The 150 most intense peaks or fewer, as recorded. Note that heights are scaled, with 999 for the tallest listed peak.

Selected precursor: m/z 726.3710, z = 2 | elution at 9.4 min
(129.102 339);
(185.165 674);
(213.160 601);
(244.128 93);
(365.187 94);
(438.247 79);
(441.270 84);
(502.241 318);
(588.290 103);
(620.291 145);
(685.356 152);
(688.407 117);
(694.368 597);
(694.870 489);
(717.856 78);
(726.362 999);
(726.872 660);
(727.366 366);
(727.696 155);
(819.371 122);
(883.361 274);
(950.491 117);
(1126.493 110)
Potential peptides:
#1 VIIDKHEDHM(ox)AK (confidence 99%)
Modifications: oxidation on M10
Chemical formula: C62H102N18O20S
Error: +2.5 ppm
Share of listed intensity explained: 66%
Bonds covered: 6 of 11
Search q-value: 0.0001
From protein: 26S proteasome non-ATPase regulatory subunit 1 (100114985, A0A7M7LUF2)
Measured neutral mass: 1450.727 Da
Residues whose order the peaks leave open: V1-I2, H6-D8, M10-K12
Ion assignments: 129.10 y1-H2O, 185.17 a2, 213.16 b2, 244.13 internal DK, 365.19 y3, 438.25 y4-CH4SO, 441.27 b4, 502.24 y4, 588.29 y10-CH4SO++, 620.29 y10++, 688.41 b6-H2O, 694.37 precursor-CH4SO++, 694.87 precursor-CH4SO++ iso1, 717.86 precursor-NH3++, 819.37 y7-CH4SO, 883.36 y7, 950.49 b8, 1126.49 y9

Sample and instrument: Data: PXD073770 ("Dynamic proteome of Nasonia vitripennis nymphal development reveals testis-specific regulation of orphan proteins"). Sample from Nasonia vitripennis. Proteins were digested with trypsin. Run on Q Exactive HF.